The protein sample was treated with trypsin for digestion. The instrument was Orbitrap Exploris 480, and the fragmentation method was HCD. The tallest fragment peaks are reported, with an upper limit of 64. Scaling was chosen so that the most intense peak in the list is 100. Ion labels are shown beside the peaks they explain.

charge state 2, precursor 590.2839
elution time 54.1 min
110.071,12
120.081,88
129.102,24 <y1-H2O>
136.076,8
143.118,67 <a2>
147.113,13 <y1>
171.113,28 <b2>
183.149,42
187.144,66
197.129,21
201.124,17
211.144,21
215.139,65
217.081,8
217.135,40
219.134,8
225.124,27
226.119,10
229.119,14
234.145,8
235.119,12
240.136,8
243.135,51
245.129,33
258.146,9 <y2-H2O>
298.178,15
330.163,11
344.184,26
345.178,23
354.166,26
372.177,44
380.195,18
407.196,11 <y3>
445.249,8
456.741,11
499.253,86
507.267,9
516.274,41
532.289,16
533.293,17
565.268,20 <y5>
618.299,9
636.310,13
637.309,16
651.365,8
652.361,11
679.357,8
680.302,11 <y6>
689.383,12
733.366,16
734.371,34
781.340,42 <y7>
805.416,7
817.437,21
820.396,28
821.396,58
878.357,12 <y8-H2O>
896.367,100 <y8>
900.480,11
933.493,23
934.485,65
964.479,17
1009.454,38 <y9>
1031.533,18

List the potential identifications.
1) GLIDTDSAMEK, 99%

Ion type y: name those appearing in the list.
y1, y3, y5, y6, y7, y8 and y9.

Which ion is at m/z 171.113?
The m/z 171.113 peak is b2, meaning the first 2 residues (GL), charge 1+.

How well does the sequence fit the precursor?
Theory gives m/z 590.2817; the error is then +3.7 ppm.